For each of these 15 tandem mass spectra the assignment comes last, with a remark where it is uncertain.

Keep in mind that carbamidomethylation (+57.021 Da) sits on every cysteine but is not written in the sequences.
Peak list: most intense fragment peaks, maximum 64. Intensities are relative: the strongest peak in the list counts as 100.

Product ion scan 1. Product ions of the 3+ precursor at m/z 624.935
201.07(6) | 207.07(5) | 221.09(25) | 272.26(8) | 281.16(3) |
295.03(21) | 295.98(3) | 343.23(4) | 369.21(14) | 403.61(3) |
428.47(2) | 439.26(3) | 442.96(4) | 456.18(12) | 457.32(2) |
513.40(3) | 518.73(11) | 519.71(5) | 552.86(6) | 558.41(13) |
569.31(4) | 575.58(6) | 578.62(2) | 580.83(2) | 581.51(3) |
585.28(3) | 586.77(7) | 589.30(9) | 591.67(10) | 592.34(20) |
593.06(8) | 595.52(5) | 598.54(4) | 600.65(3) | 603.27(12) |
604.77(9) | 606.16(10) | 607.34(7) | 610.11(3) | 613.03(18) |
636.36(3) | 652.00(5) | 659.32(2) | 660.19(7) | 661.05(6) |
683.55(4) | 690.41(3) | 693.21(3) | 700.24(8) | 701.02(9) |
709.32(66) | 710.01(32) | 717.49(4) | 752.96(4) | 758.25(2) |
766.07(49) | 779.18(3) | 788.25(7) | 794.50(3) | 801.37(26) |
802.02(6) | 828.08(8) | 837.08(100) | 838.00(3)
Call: AEAALFSFNSSDHS(ph)PGR, 0.75; or AEAALFSFNSS(ph)DHSPGR, 0.20
Localization is not certain.
Annotated peaks (best match): y_9(2+) 518.73, y_12(2+) 709.32, y_13(2+) 766.07, y_14(2+) 801.37, y_15(2+) 837.08, y_15(3+) 558.41, b_2 201.07, b_4 343.23, b_5 456.18, b_6 603.27, b_7 690.41, y_7-98(2+) 369.21, y_12-18(2+) 700.24, b_6-18 585.28, b_5 isotope 457.32

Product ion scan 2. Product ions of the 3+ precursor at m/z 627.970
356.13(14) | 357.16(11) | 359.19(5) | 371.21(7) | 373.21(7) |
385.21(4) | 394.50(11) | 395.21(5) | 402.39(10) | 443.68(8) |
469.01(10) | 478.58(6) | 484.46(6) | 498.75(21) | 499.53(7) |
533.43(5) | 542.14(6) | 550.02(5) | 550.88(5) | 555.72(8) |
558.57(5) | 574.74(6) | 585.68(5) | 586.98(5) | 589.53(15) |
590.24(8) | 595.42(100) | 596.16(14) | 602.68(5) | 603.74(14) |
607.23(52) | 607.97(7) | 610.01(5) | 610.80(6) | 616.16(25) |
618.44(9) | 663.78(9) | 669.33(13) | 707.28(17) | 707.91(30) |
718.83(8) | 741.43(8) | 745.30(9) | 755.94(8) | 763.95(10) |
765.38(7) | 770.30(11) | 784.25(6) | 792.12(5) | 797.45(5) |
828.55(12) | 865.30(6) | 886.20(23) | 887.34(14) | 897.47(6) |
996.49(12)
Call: ILEISLNNVSS(ph)DDLNR, 0.65; or ILEISLNNVS(ph)SDDLNR, 0.35
Localization is not certain.
Annotated peaks (best match): y_7 886.20, y_10(2+) 607.23, y_11(2+) 663.78, y_12(2+) 707.28, y_13(2+) 763.95, y_14(2+) 828.55, b_3 356.13, b_6 669.33, b_8 897.47, b_9 996.49, b_9(2+) 498.75, b_14(2+) 797.45, b_7-18 765.38, prec-98(3+) 595.42

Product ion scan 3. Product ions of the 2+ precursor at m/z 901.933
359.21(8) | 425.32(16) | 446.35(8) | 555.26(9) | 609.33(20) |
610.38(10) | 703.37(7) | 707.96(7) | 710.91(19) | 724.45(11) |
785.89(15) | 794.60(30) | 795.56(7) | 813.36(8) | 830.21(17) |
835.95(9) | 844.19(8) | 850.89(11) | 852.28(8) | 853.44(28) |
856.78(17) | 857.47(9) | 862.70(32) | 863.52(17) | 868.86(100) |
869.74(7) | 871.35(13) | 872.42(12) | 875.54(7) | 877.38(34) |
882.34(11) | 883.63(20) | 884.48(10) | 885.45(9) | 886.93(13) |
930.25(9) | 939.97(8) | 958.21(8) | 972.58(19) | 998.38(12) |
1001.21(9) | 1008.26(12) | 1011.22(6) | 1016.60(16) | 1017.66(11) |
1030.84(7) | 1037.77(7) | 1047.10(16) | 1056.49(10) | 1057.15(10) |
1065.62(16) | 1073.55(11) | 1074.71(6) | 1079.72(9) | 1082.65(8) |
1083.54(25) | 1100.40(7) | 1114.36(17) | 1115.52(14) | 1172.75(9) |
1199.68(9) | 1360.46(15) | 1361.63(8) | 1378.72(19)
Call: DVSSNTVQTFTVVT(ph)PK, 0.98
Explained intensity: 21%
Annotated peaks: y_3 425.32, y_6 724.45, y_7 871.35, y_8 972.58, y_9 1100.40, y_10 1199.68, y_12(2+) 707.96, y_14(2+) 794.60, b_7 703.37, b_10 1079.72, b_13 1378.72, y_9-18 1082.65, y_9-17 1083.54, b_8-18 813.36

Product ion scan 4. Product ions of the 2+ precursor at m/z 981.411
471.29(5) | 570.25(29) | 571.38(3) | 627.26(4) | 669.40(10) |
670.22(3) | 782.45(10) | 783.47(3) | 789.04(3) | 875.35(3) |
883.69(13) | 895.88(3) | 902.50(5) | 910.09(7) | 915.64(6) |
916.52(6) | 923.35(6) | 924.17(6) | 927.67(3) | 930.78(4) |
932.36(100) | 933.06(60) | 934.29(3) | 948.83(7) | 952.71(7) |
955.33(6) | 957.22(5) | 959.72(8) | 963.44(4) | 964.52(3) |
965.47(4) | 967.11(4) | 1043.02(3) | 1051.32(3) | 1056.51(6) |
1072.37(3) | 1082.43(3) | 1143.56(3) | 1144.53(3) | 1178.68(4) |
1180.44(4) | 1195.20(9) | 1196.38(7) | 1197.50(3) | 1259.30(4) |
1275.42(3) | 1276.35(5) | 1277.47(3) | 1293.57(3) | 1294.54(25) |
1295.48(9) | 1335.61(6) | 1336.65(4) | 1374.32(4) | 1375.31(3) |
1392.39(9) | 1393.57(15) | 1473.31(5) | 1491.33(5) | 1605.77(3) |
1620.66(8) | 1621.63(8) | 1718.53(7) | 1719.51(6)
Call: SAGES(ph)DS(ph)QEELVVNIPK, 0.60; or S(ph)AGESDS(ph)QEELVVNIPK, 0.40
Localization is not certain.
Annotated peaks (best match): y_4 471.29, y_5 570.25, y_6 669.40, y_7 782.45, y_11 1335.61, y_15(2+) 902.50, b_9 1051.32, b_12 1392.39, b_13 1491.33, b_15 1718.53, b_11-18 1275.42, b_11-17 1276.35, b_12-98 1294.54, b_12-18 1374.32, b_13-98 1393.57, b_15-98 1620.66, prec-98(2+) 932.36, y_5 isotope 571.38, y_6 isotope 670.22, y_7 isotope 783.47, b_11-17 isotope 1277.47, b_12-98 isotope 1295.48, y_11 isotope 1336.65, b_15-98 isotope 1621.63, b_15 isotope 1719.51

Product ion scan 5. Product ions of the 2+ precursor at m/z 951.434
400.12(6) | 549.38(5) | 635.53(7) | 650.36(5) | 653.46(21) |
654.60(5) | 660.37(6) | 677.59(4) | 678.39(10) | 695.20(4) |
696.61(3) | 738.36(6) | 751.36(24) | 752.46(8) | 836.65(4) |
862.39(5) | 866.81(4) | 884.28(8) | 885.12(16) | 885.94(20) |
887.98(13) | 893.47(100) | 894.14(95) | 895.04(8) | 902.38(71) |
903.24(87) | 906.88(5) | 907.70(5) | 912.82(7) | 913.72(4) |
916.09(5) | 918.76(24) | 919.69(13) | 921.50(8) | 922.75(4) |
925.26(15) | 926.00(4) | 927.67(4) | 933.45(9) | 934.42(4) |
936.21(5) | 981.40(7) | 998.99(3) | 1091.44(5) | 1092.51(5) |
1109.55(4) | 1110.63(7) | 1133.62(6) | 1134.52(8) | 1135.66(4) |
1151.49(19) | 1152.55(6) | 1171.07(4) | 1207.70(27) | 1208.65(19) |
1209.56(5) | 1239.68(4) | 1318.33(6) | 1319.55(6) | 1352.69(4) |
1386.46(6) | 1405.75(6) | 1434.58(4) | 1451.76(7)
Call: (pyro)-QKLVNEPETEPSS(ph)PQR, 0.75; or (pyro)-QKLVNEPETEPS(ph)SPQR, 0.20
Localization is not certain.
Annotated peaks (best match): y_3 400.12, y_6 751.36, y_8 981.40, y_9 1110.63, y_10 1207.70, b_8 921.50, b_10 1151.49, y_6-98 653.46, y_7-18 862.39, y_10-98 1109.55, y_12-98 1352.69, y_13-98 1451.76, b_6-17 678.39, b_10-18 1133.62, b_10-17 1134.52, a_8 893.47, prec-98(2+) 902.38, y_6-98 isotope 654.60, y_6 isotope 752.46, b_10-17 isotope 1135.66, b_10 isotope 1152.55, y_10 isotope 1208.65

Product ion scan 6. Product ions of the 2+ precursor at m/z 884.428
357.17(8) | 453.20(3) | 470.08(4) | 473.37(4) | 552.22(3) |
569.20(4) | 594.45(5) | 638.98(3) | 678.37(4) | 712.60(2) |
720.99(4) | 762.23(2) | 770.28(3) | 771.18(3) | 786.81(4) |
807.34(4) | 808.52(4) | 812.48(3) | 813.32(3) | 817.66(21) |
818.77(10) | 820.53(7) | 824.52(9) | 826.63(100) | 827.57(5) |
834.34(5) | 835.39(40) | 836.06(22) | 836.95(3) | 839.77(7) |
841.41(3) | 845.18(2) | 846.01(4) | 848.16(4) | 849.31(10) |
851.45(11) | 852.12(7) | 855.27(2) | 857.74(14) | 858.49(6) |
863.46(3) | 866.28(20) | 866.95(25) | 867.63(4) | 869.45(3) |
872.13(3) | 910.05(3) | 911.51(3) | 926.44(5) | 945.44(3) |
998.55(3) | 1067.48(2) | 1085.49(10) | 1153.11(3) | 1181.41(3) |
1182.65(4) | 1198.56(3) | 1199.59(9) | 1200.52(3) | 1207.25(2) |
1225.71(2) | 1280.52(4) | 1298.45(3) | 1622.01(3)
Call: NLEIVNSSSPSS(ph)PTKK, 0.60; or NLEIVNSSSPS(ph)SPTKK, 0.25; or NLEIVNSSS(ph)PSSPTKK, 0.10
Localization is not certain.
Annotated peaks (best match): y_4 473.37, y_7 824.52, y_8 911.51, y_9 998.55, y_10 1085.49, y_11 1199.59, b_3 357.17, b_5 569.20, b_7 770.28, b_8 857.74, y_7-17 807.34, y_10-18 1067.48, y_11-17 1182.65, y_12-18 1280.52, b_4-17 453.20, b_5-17 552.22, b_9-18 926.44, prec-98(2+) 835.39

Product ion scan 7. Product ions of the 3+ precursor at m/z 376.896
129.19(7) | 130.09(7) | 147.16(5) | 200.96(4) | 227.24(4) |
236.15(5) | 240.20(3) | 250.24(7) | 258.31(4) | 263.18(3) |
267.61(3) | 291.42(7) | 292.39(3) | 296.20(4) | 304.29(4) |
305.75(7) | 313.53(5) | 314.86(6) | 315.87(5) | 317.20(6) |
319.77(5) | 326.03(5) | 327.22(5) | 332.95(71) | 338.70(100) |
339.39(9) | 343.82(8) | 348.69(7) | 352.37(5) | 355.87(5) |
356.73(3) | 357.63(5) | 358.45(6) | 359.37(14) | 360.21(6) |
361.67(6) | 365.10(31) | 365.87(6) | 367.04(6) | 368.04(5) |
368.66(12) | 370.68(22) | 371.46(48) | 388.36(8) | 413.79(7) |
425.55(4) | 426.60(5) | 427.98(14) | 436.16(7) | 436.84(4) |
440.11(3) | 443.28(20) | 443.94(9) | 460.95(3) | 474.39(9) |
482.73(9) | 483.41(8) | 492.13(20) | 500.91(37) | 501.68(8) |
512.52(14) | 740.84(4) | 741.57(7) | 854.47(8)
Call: DKRVELLQK, 0.90
Explained intensity: 34%
Annotated peaks: y_1 147.16, y_3 388.36, y_6(2+) 365.10, y_7(2+) 443.28, y_8(3+) 338.70, b_4(2+) 250.24, b_5(2+) 314.86, b_6 741.57, b_7 854.47, b_7(2+) 427.98, b_8(2+) 492.13, b_8-18(2+) 482.73

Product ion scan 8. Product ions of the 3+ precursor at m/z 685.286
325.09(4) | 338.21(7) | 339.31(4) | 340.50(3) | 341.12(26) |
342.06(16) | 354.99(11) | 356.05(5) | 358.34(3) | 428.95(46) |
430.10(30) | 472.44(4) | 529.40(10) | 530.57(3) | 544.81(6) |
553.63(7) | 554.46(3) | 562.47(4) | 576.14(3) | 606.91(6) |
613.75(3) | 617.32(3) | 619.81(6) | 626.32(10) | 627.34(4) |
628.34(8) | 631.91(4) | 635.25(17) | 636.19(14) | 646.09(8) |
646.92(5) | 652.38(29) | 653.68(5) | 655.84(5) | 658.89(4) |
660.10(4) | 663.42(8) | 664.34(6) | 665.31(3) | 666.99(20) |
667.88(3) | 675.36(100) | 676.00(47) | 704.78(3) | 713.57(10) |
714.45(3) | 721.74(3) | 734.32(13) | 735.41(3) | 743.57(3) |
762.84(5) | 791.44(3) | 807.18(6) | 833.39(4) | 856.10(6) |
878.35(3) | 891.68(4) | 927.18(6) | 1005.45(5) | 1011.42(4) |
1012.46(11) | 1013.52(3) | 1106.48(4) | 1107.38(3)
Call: not identified

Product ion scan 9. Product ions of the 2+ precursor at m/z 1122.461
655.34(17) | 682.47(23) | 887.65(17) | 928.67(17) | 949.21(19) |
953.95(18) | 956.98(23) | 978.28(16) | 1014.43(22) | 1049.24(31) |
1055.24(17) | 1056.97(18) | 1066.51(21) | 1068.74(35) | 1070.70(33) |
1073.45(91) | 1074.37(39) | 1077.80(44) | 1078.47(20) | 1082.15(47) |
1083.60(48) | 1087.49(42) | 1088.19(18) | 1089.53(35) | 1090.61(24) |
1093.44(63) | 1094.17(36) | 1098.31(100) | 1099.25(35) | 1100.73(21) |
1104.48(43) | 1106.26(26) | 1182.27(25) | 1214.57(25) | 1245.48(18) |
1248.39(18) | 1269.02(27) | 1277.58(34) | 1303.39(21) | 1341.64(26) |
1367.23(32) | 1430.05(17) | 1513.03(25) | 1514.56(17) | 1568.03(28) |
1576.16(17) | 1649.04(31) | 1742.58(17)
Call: not identified

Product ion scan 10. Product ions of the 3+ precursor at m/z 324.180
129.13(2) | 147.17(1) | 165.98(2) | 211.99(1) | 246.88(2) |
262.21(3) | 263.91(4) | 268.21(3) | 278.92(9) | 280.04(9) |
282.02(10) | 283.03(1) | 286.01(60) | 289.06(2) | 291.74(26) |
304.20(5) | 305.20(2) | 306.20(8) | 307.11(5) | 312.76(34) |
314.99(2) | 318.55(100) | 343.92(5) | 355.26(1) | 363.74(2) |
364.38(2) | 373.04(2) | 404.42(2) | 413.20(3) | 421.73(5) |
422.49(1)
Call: KRCIEHK, 0.75; or anything else, 0.25
Annotated peaks: y_4(2+) 263.91, y_5(2+) 343.92, y_6(2+) 421.73, y_1-18 129.13, b_2-17 268.21, prec-18(3+) 318.55

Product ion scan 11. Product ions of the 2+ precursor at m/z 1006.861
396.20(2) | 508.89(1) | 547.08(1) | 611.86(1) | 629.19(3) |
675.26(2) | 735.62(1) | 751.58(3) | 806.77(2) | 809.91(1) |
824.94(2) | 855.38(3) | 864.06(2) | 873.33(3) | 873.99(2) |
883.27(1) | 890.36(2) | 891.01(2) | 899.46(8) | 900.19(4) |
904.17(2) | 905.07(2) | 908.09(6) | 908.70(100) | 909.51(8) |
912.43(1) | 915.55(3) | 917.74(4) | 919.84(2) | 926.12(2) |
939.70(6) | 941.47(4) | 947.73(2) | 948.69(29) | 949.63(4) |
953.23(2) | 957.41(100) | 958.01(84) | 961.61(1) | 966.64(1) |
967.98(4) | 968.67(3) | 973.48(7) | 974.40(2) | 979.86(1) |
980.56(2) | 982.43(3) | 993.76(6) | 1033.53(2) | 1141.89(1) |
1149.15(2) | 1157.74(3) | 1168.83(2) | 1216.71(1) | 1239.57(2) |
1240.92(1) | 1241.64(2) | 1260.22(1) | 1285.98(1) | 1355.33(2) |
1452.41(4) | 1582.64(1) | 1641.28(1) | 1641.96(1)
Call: none found

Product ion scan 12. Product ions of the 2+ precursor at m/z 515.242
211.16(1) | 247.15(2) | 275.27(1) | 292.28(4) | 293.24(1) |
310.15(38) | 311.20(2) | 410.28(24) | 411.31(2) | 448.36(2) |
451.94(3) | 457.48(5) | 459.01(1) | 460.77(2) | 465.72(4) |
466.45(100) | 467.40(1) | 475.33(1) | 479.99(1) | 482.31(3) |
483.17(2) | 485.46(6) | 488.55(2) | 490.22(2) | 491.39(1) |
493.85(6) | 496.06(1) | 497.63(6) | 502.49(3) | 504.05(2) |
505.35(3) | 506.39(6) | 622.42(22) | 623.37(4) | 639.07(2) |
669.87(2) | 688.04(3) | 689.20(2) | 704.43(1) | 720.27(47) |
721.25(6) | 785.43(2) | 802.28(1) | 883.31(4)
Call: ARLS(ph)PDYK, 0.98
Explained intensity: 79%
Annotated peaks: y_2 310.15, b_6 720.27, b_7 883.31, y_2-18 292.28, y_4-17 505.35, y_6-98 704.43, b_4-98 410.28, b_4-18 490.22, b_6-98 622.42, b_7-98 785.43, prec-98(2+) 466.45, prec-18(2+) 506.39, b_4-98 isotope 411.31, b_6-98 isotope 623.37, b_6 isotope 721.25

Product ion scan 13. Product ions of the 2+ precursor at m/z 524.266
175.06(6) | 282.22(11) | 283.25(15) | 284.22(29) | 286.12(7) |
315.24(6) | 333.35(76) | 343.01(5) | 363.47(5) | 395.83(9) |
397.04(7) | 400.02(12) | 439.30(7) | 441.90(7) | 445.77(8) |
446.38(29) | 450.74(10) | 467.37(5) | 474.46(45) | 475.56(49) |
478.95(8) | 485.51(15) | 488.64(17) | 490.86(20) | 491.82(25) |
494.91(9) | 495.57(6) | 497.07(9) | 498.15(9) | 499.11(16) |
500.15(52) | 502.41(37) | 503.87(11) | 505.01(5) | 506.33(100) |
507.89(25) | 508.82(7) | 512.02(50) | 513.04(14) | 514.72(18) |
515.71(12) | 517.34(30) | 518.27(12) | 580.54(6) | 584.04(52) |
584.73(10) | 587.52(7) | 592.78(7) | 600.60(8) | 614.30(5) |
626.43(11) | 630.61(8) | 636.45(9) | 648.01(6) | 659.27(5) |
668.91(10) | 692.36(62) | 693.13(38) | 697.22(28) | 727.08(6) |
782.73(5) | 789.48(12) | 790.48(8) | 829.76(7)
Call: EQCLALGTR, 0.85; or anything else, 0.15
Explained intensity: 15%
Annotated peaks: y_1 175.06, y_3 333.35, y_4 446.38, y_5 517.34, y_6 630.61, y_7(2+) 395.83, y_3-18 315.24, y_5 isotope 518.27

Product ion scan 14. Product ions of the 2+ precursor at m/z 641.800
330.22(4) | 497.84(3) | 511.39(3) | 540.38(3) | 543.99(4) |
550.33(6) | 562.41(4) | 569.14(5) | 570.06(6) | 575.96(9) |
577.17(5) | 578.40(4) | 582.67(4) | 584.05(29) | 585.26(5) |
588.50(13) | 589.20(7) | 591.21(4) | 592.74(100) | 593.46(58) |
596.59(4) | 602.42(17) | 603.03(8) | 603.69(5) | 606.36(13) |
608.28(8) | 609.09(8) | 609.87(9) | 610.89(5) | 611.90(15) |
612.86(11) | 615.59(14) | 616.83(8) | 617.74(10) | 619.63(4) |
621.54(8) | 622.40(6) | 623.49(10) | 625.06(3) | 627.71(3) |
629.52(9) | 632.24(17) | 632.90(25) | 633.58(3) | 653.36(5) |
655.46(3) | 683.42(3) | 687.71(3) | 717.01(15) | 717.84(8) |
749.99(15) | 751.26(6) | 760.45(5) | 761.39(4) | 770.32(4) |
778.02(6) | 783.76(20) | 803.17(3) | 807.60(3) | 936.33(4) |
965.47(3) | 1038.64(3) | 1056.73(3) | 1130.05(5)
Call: RAS(ph)AGPGTPFNK, 0.20; or RASAGPGT(ph)PFNK, 0.05; or anything else, 0.75
Localization is not certain.
Annotated peaks (best match): y_5 606.36, y_5-17 589.20, b_6-18 602.42, b_11-98 1038.64, prec-98(2+) 592.74, prec-18(2+) 632.90

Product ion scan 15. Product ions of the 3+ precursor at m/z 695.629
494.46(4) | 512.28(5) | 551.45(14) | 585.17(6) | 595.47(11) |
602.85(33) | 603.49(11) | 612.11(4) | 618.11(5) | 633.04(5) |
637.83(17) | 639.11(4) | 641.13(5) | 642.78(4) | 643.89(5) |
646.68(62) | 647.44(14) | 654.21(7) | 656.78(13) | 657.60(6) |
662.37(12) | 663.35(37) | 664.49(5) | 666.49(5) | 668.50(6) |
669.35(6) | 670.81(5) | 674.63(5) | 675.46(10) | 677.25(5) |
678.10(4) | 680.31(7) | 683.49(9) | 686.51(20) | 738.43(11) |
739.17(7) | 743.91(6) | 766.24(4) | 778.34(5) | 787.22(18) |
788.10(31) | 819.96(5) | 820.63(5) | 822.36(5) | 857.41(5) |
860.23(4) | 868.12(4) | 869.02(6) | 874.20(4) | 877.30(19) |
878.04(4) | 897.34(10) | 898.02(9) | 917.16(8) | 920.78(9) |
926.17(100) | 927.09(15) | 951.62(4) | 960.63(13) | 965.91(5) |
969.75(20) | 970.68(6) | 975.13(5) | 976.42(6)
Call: FSGGYSDS(ph)PREVGDGYGVR, 0.75; or FSGGYS(ph)DSPREVGDGYGVR, 0.25
Localization is not certain.
Annotated peaks (best match): y_5 551.45, y_8 822.36, y_11(2+) 602.85, y_12(2+) 686.51, y_17(2+) 926.17, y_18(2+) 969.75, y_18(3+) 646.68, b_5 512.28, y_14-98(2+) 738.43, b_17-98(2+) 857.41, y_14(2+) or b_15-18(2+) 787.22, y_16(2+) or b_17-18(2+) 897.34, prec-98(3+) 663.35

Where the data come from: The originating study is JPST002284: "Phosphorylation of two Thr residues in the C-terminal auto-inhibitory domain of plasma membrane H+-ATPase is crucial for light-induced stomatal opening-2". Species sampled: Arabidopsis thaliana. Guard cell protoplasts, TCA precipitation, urea lysis, reduction/alkylation, Lys-C/trypsin digestion, HAMMOC titania phosphopeptide enrichment, nanoLC C18 (80 min gradient), LTQ-Orbitrap DDA. The protein sample was treated with trypsin for digestion. Acquired on LTQ Orbitrap. Fragment m/z values are accurate only to about 0.5.